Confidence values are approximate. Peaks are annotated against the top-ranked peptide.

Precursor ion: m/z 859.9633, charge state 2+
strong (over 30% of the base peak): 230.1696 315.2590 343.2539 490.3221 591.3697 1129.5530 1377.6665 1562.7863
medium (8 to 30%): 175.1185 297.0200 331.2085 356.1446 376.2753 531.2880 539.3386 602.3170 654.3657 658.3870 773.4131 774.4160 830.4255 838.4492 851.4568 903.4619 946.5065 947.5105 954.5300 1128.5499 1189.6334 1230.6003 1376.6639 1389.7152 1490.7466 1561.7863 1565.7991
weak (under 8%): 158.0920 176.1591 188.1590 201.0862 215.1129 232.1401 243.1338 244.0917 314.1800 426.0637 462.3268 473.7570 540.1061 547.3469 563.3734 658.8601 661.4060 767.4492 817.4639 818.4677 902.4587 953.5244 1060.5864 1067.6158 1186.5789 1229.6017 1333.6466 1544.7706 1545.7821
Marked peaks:
y(1) +R: 175.1185
y(2) +G: 232.1401
y(3) +V: 331.2085
y(5) +AE: 531.2880
y(7) +LE: 773.4131
y(8) +E: 902.4587
y(10) +PE: 1128.5499
y(11) +T: 1229.6017
y(12) +F: 1376.6639
b(1) +[TMT6plex]-I: 343.2539
b(2) +F: 490.3221
b(3) +T: 591.3697
b(5) +PE: 817.4639
b(6) +E: 946.5065
y(1)-NH3: 158.0920
y(2)-NH3: 215.1129
y(3)-NH3: 314.1800
a(1): 315.2590
a(2): 462.3268
a(3): 563.3734
internal-PEE: 356.1446
whole tag: 230.1696
b(5) 13C: 818.4677
b(6) 13C: 947.5105
Putative IDs:
1) [TMT6plex]-IFTPEELEAEVGR: high
Mods: a TMT 6/10/11-plex tag on the N-terminus; Formula: C74[13C]4H124N17[15N]O25; Error: +1.8 ppm; Intensity explained: 51%; Backbone bonds with an ion: 9 of 12; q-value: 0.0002; Neutral mass: 1717.912 Da

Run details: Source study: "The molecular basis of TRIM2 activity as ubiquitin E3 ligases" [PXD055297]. The study covers Homo sapiens and Mus musculus. The sample: method: TMT isobaric labelling, high pH reversed-phase fractionation, nanoLC-MS/MS DDA; fraction: fraction 10. The digesting enzyme was trypsin. Fragmentation | HCD.